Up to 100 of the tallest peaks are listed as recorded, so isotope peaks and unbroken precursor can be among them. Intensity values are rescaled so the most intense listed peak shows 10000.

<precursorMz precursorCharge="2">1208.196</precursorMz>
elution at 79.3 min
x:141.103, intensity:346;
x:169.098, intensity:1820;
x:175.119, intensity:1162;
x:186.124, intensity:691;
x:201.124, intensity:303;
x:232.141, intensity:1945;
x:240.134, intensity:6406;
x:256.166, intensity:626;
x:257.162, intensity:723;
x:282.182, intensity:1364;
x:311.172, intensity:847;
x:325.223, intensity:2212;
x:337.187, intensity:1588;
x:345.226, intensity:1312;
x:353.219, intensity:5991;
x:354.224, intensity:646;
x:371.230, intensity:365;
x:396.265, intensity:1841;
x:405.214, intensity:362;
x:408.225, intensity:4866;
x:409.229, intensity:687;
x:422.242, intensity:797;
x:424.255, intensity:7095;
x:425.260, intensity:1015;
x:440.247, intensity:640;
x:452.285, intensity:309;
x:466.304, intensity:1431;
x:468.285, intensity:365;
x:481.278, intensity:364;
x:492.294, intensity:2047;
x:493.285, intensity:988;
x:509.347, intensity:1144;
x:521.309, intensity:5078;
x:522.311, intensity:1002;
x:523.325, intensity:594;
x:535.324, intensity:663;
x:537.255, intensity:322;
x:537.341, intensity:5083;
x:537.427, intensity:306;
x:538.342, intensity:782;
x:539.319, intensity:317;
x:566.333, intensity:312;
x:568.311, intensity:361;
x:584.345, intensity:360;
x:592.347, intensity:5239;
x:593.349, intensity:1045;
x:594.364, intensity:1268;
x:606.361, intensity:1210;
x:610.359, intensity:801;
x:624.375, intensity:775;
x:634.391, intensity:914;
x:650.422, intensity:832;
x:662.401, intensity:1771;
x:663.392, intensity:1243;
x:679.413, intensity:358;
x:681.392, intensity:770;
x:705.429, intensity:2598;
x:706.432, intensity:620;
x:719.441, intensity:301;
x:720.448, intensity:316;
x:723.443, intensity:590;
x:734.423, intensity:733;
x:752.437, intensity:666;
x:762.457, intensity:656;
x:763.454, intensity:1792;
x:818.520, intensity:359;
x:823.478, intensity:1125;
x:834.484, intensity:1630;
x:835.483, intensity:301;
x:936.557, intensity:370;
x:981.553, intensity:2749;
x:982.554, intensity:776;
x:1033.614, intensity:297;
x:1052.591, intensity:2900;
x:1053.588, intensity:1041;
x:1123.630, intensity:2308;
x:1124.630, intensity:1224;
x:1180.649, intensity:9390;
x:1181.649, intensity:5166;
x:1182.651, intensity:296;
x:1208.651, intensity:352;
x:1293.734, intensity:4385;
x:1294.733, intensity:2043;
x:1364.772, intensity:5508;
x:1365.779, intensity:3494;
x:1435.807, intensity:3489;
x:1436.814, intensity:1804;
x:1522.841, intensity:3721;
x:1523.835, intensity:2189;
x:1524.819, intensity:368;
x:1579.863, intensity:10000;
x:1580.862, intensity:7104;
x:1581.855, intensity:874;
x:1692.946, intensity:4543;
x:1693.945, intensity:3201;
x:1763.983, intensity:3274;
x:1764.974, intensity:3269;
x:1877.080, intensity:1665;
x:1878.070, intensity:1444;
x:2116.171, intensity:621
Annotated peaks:
y17: 1579.86
y12: 1180.65
y17 isotope: 1580.86
int PAALA: 424.26
int PAA: 240.13
int PAAL: 353.22
y14: 1364.77
y12 isotope: 1181.65
int PAALAL: 537.34
b6-H2O: 521.31
y18: 1692.95
y13: 1293.73
y16: 1522.84
y14 isotope: 1365.78
y15: 1435.81
y19: 1763.98
y19 isotope: 1764.97
y18 isotope: 1693.95
y10: 1052.59
y9: 981.55
b8-H2O: 705.43
y11: 1123.63
y16 isotope: 1523.84
y4: 492.29
y13 isotope: 1294.73
y2: 232.14
int PA: 169.10
y15 isotope: 1436.81
y7: 763.45
y6: 662.40
y20: 1877.08
y8: 834.48
y20 isotope: 1878.07
b3-H2O: 282.18
y3: 345.23
y11 isotope: 1124.63
y1: 175.12
y10 isotope: 1053.59
int PAALA isotope: 425.26
b6-H2O isotope: 522.31
b7-H2O: 634.39
y17 2nd isotope: 1581.86
int PAALAL isotope: 538.34
y9 isotope: 982.55
int PAAL isotope: 354.22
int AAL: 256.17
b8-H2O isotope: 706.43
b8: 723.44
b5: 468.29
b9-H2O: 818.52
int PA-CO: 141.10
b6: 539.32
b2: 201.12
y8 isotope: 835.48
b12-H2O: 1033.61
y12 2nd isotope: 1182.65
Putative peptide: LSVPAALALGSAALGAAFATGLFLGR
Certainty: 99%
Formula: C112H183N29O30
Intensity explained: 77%
From protein: Catechol O-methyltransferase domain-containing protein 1 (COMTD1, Q86VU5)
Measured neutral mass: 2414.377 Da

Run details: The sample under study is from Homo sapiens. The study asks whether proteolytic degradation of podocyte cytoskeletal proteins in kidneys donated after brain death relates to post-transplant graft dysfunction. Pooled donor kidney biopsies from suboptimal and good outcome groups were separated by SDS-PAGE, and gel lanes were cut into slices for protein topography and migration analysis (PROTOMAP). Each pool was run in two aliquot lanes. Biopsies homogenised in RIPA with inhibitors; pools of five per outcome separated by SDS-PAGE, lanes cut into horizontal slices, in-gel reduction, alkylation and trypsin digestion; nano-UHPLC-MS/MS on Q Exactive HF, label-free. Sample conditions: run type: fraction series; material: kidney cortex biopsy, pooled; fraction: gel slice 18. Protein cleavage by trypsin. Instrument | Q Exactive HF.